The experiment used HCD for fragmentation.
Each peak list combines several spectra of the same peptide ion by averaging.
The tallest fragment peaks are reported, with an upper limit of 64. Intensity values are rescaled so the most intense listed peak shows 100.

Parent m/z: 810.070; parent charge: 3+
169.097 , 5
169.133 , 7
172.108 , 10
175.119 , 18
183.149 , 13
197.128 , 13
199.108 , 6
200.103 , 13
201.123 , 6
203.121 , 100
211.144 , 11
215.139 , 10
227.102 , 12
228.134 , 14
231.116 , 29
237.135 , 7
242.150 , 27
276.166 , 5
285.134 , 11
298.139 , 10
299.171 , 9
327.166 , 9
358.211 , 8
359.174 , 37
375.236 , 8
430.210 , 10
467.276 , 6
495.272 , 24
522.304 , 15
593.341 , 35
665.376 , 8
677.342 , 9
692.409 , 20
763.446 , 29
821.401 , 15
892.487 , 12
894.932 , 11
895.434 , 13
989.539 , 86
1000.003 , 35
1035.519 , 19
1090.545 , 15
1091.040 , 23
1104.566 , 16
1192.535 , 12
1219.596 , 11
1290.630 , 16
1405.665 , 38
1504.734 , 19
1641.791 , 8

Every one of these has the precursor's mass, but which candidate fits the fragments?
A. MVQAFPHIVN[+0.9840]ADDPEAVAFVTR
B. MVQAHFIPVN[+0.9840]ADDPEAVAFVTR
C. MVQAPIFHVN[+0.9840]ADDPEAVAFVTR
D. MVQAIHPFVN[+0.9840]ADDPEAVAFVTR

Choice C (MVQAPIFHVN[+0.9840]ADDPEAVAFVTR). b and y ions that find a matching peak: 20 for A, 20 for B, 23 for C and 20 for D.

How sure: 0.99
Labelled peaks:
ion	m/z
internal AP	169.10
internal QA-CO	172.11
y1	175.12
internal PI-CO	183.15
internal PE-CO	199.11
internal QA	200.10
internal VT	201.12
a2	203.12
internal PI	211.14
internal PE	227.10
internal VQ	228.13
b2	231.12
internal HV	237.14
internal AVA	242.15
y2	276.17
internal FH	285.13
internal PEA	298.14
internal VQA	299.17
y3-NH3	358.21
b3	359.17
y3	375.24
b4	430.21
y9^2	495.27
y4	522.30
y5	593.34
y6	692.41
y7	763.45
y15^2	821.40
y8	892.49
y16^2	894.93
y16^2 13C	895.43
y9	989.54
y18^2	1000.00
y19^2	1035.52
y20-H2O^2	1090.55
y20-NH3^2	1091.04
y10	1104.57
y11	1219.60
y12	1290.63
y13	1405.67
y14	1504.73
y15	1641.79